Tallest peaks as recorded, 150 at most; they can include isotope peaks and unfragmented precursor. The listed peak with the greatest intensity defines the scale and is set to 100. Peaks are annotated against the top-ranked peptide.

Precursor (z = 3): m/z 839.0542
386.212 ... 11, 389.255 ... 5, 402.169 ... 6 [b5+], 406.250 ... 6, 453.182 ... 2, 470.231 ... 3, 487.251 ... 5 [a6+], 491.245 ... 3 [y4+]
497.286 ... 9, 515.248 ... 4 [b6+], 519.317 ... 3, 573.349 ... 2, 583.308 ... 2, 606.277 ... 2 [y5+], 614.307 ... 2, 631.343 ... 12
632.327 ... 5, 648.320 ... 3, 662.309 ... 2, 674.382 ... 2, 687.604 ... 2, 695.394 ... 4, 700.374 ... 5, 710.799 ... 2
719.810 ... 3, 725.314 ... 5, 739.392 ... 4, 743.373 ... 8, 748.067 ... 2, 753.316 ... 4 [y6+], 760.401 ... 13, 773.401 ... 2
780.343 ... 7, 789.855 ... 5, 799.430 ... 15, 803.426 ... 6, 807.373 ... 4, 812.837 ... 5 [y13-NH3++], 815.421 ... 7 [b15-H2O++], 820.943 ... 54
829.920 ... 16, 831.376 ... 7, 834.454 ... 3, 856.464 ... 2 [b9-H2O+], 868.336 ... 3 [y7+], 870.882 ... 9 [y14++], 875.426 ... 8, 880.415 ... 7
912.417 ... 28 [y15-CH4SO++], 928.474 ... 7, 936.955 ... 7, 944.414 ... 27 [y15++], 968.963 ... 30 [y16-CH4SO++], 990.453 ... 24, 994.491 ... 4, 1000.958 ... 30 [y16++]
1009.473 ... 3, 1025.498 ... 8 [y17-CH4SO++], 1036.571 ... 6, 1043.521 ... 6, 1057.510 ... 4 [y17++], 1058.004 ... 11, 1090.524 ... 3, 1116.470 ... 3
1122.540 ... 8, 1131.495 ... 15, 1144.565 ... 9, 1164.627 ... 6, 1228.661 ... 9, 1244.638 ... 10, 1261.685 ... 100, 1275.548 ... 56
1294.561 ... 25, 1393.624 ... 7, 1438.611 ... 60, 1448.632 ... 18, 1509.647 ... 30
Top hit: AGGSEILFVQM[Oxidation]QQNKDM[Oxidation]DEQSK (90%)
Formula: C103H167N29O40S2 | Calculated mass: 2514.1367 Da | Bond coverage: 8 of 21 | Neutral mass: 2514.141 Da | Order taken from the database: A1-E5, V9-K15, E19-K22

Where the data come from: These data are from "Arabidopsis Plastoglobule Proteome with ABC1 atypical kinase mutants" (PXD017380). Sample species: Arabidopsis thaliana. Proteolytic enzyme: trypsin. The spectra were recorded on Q Exactive.